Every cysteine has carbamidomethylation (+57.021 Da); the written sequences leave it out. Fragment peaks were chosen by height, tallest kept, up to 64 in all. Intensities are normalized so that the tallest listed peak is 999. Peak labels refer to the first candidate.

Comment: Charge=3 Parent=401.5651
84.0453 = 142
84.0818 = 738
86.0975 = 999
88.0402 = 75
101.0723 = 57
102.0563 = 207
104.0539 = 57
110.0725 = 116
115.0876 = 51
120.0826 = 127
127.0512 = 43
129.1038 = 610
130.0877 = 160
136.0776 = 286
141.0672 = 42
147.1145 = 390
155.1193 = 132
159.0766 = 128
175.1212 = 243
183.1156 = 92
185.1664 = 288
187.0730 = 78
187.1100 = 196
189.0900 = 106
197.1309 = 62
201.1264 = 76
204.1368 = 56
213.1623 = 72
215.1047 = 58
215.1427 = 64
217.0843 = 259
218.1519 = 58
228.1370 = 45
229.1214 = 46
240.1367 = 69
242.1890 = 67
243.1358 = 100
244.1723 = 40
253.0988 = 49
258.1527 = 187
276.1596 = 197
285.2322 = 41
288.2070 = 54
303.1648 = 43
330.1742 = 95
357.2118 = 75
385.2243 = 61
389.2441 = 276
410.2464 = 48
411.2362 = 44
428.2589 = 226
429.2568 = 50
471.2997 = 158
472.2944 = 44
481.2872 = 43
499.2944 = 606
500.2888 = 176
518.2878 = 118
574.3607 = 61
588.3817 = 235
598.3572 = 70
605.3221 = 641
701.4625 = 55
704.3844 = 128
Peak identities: {"y1 +K": 147.1145, "y3 +EL": 389.2441, "y4 +E": 518.2878, "y5 +S": 605.3221, "y5^2": 303.1648, "b2 +LN": 228.1370, "b4 +SL": 428.2589, "b6 +GI": 598.3572, "y1-H2O": 129.1038, "y1-NH3": 130.0877, "y2-H2O": 242.1890, "b4-H2O": 410.2464, "immonium E-H2O": 84.0453, "immonium K-NH3": 84.0818, "immonium L/I": 86.0975, "immonium E": 102.0563}
Call: LNSLGISEELK
How sure: very high, 98%
Formula: C52H91N13O19
Monoisotopic mass: 1201.6554 Da
Mass error: +15.0 ppm
Intensity explained: 47%
Bonds covered: 6 of 10
Precursor neutral mass: 1201.673 Da
Cleavage: one end was not made by the enzyme
Order taken from the database: L1-N2, S3-L4, G5-I6, E9-L10

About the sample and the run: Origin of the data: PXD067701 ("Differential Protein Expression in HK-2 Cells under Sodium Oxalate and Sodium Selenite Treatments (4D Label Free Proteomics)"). Organism(s): Homo sapiens. Experimental condition: strain: HK-2; material: cells; treatment: sodium oxalate. The protease here was trypsin. Recorded with HCD fragmentation (instrument: Q Exactive).